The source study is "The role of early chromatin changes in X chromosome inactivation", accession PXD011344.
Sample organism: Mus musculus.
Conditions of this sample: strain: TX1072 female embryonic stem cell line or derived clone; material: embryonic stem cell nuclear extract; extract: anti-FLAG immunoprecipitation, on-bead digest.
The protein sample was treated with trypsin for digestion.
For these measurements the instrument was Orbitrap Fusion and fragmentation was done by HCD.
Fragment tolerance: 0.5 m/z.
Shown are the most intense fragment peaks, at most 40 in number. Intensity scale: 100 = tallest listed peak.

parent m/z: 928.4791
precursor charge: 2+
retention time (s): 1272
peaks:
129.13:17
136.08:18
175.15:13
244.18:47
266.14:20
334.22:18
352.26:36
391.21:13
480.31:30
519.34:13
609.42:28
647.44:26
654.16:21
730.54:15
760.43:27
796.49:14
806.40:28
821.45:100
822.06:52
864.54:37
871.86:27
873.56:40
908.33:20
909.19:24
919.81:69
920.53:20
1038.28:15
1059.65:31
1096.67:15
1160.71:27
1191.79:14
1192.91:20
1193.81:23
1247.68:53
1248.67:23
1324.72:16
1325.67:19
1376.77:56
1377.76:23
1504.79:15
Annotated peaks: y1 at 175.15, b3-H2O at 334.22, b3 at 352.26, y3 at 391.21, b4 at 480.31, y4 at 519.34, b5 at 609.42, y5 at 647.44, y6 at 760.43, y14^2 at 821.45, y15^2 at 871.86, y7 at 873.56, parent-H2O^2 at 919.81, y9 at 1059.65, b10 at 1096.67, y10 at 1160.71, b11-H2O at 1191.79, y11 at 1247.68, y11 13C at 1248.67, y12 at 1376.77, y12 13C at 1377.76, y13 at 1504.79
Plausible peptides:
1. ITHQESTSVLLQQSER [high]
Chemical formula: C77H130N24O29
Theoretical neutral mass: 1854.9436 Da
Mass error: +0.0 ppm
Matched intensity: 62%
Backbone bonds with an ion: 13 of 15
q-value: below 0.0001
Protein: Desmoglein-2 (Dsg2, O55111)
Position in protein: 551-566
Protein's organism: Mus musculus
Observed mass: 1854.944 Da